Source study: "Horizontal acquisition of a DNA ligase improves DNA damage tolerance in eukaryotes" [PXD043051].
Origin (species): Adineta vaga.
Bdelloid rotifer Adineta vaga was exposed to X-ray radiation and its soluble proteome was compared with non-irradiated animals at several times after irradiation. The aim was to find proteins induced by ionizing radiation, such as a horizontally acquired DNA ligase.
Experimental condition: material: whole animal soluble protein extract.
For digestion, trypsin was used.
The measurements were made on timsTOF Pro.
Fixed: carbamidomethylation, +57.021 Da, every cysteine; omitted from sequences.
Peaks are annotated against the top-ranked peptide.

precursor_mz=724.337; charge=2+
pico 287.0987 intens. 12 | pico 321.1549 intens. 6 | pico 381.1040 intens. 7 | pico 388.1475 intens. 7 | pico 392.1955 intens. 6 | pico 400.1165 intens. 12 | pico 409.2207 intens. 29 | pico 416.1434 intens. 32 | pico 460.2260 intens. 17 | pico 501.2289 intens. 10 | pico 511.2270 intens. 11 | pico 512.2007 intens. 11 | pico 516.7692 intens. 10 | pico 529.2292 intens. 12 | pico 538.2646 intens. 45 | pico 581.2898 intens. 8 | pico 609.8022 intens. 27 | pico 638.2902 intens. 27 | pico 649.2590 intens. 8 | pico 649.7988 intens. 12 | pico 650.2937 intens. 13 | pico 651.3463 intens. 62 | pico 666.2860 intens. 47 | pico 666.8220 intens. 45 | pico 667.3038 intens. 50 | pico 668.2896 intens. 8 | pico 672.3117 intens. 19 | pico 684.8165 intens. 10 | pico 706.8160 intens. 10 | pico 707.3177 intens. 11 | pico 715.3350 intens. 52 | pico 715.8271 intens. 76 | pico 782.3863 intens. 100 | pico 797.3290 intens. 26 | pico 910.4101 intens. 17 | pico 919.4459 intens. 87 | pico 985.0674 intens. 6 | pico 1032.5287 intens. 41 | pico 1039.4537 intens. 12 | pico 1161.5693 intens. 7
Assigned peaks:
409.22,y3
538.26,y4
651.35,y5
782.39,y6
919.45,y7
460.23,y7^2+
1032.53,y8
516.77,y8^2+
1161.57,y9
581.29,y9^2+
609.80,y10^2+
666.82,y11^2+
287.10,b3
416.14,b4
529.23,b5
666.29,b6
797.33,b7
910.41,b8
1039.45,b9
321.15,y2-17
392.20,y3-17
512.20,b5-17
649.26,b6-17
511.23,b9-18^2+
388.15,a4
501.23,a5
638.29,a6
715.34,parent-18^2+
715.83,parent-17^2+
Sequence: DNGELHMIEAYR
Assignment confidence: 99%
Also possible: none found
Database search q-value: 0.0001; Measured neutral mass: 1446.659 Da